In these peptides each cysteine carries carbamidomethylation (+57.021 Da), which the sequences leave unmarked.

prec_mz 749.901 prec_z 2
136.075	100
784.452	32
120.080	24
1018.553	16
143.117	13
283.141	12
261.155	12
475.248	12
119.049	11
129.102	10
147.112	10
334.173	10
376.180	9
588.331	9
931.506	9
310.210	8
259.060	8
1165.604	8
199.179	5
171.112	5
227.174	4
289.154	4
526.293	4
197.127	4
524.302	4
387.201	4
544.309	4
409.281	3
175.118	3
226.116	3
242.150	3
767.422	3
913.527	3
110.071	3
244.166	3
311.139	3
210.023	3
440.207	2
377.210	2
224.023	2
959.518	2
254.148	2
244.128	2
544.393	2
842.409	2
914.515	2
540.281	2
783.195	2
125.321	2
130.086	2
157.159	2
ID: GLYFSFPVIVDNK
Assignment confidence: 0.99
Elemental formula: C73H107N15O19 | Matched intensity: 75% | Bond coverage: 9 of 12 | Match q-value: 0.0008 | Source protein: Probable malate dehydrogenase 2, mitochondrial (mdhB, Q54D04) | Location: 298-310 | Organism: Dictyostelium discoideum | Residues whose order the peaks leave open: G1-L2, S5-F6, P7-V8
Fragment ions: 147.112 [y1]; 261.155 [y2]; 376.180 [y3]; 475.248 [y4]; 588.331 [y5]; 784.452 [y7]; 1018.553 [y9]; 1165.604 [y10]; 171.112 [b2]; 334.173 [b3]; 129.102 [y1-H2O]; 130.086 [y1-NH3]; 244.128 [y2-NH3]; 767.422 [y7-NH3]; 143.117 [a2]; 197.127 [PV internal]; 283.141 [YF-CO internal]; 310.210 [PVI internal]; 311.139 [YF internal]; 409.281 [PVIV internal]; 524.302 [PVIVD internal]; 120.080 [Imm-F]; 136.075 [Imm-Y]

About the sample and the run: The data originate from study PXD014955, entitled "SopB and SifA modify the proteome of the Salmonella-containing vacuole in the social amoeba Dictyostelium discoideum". The study's record names Dictyostelium discoideum and Salmonella enterica subsp. enterica serovar Typhimurium str. 14028S. Sample details: fraction: gel slice 5. Enzymatic digestion was performed using trypsin. Fragmentation was carried out by HCD, with Q Exactive as the instrument.